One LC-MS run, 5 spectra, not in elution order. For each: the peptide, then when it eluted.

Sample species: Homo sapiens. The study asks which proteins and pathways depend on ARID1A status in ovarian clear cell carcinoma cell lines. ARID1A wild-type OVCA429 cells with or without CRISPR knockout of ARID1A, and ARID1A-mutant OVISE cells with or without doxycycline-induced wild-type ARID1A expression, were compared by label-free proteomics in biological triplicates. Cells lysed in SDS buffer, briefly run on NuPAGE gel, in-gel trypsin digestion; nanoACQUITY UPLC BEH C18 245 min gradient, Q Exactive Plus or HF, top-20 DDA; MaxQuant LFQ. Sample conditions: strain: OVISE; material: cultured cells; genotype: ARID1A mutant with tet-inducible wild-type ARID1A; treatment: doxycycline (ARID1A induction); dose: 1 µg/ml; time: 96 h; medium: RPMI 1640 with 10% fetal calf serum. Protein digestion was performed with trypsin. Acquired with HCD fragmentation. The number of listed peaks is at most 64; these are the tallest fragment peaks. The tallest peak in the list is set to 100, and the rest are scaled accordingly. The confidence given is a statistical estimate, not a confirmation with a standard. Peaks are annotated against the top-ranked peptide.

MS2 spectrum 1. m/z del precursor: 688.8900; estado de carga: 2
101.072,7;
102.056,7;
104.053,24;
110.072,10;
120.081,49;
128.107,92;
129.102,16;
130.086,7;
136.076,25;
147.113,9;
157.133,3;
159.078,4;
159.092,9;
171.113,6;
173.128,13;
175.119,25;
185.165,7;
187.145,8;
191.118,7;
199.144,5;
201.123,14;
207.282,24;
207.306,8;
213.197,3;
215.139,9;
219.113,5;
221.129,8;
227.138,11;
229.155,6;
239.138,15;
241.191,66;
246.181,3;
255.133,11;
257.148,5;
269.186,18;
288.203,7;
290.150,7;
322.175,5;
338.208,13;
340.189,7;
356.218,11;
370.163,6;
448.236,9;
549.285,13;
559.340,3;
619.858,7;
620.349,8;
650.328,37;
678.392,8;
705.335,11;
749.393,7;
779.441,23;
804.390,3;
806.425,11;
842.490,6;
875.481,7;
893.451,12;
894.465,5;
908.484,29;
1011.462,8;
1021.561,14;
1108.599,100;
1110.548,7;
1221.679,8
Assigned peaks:
mz,ion
175.119,y1 +R
288.203,y2 +L
678.392,y5 +YNL
779.441,y6 +T
908.484,y7 +E
1021.561,y8 +L
1108.599,y9 +S
1221.679,y10 +I
269.186,b2 +(+42.01)-II
356.218,b3 +S
338.208,b3-H2O
128.107,a1
241.191,a2
173.128,internal IS-CO
201.123,internal IS
102.056,imm(E)
136.076,imm(Y)
Candidates, best first:
- (+42.01)-IISLETYNLLR: 0.99
Recorded at 215.4 min

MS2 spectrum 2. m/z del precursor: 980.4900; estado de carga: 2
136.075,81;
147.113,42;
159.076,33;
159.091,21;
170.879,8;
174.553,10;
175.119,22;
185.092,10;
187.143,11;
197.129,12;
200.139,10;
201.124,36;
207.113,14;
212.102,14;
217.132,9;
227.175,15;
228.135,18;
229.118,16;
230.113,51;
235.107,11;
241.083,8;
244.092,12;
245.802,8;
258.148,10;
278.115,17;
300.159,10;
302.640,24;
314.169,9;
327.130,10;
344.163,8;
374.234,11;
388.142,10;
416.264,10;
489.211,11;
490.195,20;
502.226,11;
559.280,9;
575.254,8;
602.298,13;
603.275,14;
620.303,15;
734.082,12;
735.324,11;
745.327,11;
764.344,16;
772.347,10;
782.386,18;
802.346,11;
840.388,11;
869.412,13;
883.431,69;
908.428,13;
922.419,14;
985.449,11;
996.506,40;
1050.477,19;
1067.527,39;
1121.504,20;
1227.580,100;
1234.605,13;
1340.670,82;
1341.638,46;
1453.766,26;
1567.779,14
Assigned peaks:
mz,ion
147.113,y1 +K
374.234,y3 +NL
782.386,y6 +C(+57.02)TF
883.431,y7 +T
996.506,y8 +L
1227.580,y10 +C(+57.02)A
1340.670,y11 +L
1453.766,y12 +L
1567.779,y13 +N
159.076,b2 +SA
230.113,b3 +A
620.303,b6 +YNL
212.102,b3-H2O
489.211,b5-H2O
490.195,b5-NH3
602.298,b6-H2O
603.275,b6-NH3
200.139,internal NL-CO
207.113,internal AY-CO
227.175,internal LL
228.135,internal NL
235.107,internal AY
278.115,internal YN
136.075,imm(Y)
Candidates, best first:
- SAAYNLLC(+57.02)ALTC(+57.02)TFNLK: 0.99
Recorded at 245.4 min

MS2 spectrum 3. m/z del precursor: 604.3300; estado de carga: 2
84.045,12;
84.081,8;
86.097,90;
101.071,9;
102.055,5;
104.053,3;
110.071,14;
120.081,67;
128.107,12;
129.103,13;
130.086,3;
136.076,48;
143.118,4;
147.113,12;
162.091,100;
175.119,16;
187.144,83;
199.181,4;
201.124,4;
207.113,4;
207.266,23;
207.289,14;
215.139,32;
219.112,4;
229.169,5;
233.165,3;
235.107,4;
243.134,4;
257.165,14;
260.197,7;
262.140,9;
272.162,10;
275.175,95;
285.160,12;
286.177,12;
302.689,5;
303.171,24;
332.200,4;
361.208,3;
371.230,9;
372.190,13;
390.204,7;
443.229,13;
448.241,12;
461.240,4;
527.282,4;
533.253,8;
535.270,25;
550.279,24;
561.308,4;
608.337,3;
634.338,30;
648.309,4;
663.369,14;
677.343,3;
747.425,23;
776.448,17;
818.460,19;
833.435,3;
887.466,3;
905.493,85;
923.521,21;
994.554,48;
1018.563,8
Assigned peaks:
mz,ion
147.113,y1 +K
262.140,y2 +D
361.208,y3 +V
448.241,y4 +S
535.270,y5 +S
634.338,y6 +V
747.425,y7 +I
818.460,y8 +A
905.493,y9 +S
303.171,b2 +(+42.01)-FL
390.204,b3 +S
461.240,b4 +A
129.103,y1-H2O
130.086,y1-NH3
285.160,b2-H2O
372.190,b3-H2O
443.229,b4-H2O
162.091,a1
275.175,a2
201.124,internal LS
272.162,internal LSA
371.230,internal SAIV
84.081,imm(K-NH3)
86.097,imm(L/I)
120.081,imm(F)
Candidates, best first:
- (+42.01)-FLSAIVSSVDK: 0.99
Recorded at 220.8 min

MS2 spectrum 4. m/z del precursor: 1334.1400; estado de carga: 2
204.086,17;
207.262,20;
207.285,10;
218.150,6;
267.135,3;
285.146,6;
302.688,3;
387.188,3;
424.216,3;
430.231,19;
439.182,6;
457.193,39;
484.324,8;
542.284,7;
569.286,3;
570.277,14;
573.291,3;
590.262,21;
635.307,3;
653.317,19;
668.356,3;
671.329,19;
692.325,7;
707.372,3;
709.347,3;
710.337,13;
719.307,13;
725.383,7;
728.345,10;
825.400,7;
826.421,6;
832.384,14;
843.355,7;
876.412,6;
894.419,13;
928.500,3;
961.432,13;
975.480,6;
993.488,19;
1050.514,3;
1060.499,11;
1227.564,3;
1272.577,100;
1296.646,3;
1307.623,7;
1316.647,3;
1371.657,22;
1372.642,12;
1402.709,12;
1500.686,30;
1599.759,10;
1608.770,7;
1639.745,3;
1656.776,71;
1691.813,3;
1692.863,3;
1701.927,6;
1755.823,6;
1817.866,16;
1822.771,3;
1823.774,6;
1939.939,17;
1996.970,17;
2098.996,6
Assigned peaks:
mz,ion
218.150,y2 +AK
430.231,y4 +PD
590.262,y5 +C(+57.02)
719.307,y6 +E
832.384,y7 +L
961.432,y8 +E
1060.499,y9 +V
1272.577,y11 +PD
1371.657,y12 +V
1500.686,y13 +E
1599.759,y14 +V
1656.776,y15 +G
1755.823,y16 +V
1939.939,y18 +PS
1996.970,y19 +G
285.146,b2 +(+42.01)-LE
457.193,b4 +GD
570.277,b5 +L
671.329,b6 +T
728.345,b7 +G
825.400,b8 +P
1296.646,b13
1639.745,y15-NH3
267.135,b2-H2O
439.182,b4-H2O
653.317,b6-H2O
710.337,b7-H2O
894.419,b9-H2O
993.488,b10-H2O
1050.514,b11-H2O
1817.866,b18-H2O
542.284,a5
387.188,internal GDLT
Candidates, best first:
- (+42.01)-LEGDLTGPSVGVEVPDVELEC(+57.02)PDAK: 0.99
Recorded at 174.1 min

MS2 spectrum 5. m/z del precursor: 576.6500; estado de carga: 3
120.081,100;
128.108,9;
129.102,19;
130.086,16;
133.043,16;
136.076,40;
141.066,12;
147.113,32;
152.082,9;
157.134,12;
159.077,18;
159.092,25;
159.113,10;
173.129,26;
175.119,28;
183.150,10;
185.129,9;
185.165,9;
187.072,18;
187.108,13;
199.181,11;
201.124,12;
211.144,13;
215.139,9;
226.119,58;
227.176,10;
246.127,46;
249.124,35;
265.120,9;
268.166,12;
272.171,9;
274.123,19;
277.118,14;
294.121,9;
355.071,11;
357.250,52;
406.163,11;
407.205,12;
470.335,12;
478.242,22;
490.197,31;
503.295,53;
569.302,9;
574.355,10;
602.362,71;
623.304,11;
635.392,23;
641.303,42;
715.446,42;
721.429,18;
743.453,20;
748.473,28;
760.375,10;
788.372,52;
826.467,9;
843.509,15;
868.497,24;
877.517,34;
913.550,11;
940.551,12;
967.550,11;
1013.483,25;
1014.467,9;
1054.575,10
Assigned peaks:
mz,ion
175.119,y1 +R
503.295,y5
602.362,y6 +V
715.446,y7 +I
843.509,y8 +Q
940.551,y9 +P
294.121,b2 +(+42.01)-HN
407.205,b3 +I
478.242,b4 +A
641.303,b5 +Y
788.372,b6 +F
1013.483,b8 +PQ
152.082,a1
760.375,a6
120.081,imm(F)
136.076,imm(Y)
Candidates, best first:
- (+42.01)-HNIAYFPQIVSVAAR: 0.99
Apparently also in the isolation window: C(+57.02)ITDPQTGLC(+57.02)LLPLK (3+, m/z 576.97): y1 147.113, b2 274.123, y3 357.250, y4 470.335, b4 490.197, y6 743.453, y8 913.550
Recorded at 167.8 min